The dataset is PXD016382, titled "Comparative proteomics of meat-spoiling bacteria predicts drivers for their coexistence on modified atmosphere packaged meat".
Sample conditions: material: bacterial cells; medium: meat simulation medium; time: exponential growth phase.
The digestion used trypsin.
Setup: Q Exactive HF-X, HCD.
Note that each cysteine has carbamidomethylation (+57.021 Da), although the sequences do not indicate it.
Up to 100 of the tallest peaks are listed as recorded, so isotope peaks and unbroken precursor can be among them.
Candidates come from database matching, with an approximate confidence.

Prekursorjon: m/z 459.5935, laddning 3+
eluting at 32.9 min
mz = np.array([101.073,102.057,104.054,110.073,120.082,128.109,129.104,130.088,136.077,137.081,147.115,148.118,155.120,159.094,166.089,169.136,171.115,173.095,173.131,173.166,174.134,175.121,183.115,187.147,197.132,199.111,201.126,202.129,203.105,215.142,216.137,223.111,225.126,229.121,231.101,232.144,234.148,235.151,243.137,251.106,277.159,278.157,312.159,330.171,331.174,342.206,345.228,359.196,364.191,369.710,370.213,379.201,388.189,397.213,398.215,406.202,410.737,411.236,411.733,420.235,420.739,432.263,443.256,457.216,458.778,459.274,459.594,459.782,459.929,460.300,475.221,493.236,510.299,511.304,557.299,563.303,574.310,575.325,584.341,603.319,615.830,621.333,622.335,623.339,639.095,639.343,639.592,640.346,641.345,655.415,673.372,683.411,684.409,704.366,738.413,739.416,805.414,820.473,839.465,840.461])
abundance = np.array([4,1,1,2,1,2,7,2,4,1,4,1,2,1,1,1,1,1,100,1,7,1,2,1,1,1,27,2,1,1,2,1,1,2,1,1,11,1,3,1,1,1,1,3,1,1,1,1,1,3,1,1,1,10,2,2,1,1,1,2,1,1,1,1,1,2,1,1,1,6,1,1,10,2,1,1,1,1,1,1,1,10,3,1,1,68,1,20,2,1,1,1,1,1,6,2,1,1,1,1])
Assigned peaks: [(397.213, "y7^2"), (147.115, "y1"), (110.073, "H immonium"), (130.088, "y1-NH3"), (683.411, "b5"), (359.196, "y3"), (557.299, "y5"), (820.473, "b6"), (584.341, "b4"), (410.737, "b6^2"), (684.409, "b5+i"), (342.206, "b5^2"), (159.094, "W immonium"), (615.830, "b10^2"), (148.118, "y1+i")]
Top candidate: RIQWVHPTPDK (confidence 90%)
Modified residues: none
Formula: C63H97N19O16
Precursor mass error: +16.4 ppm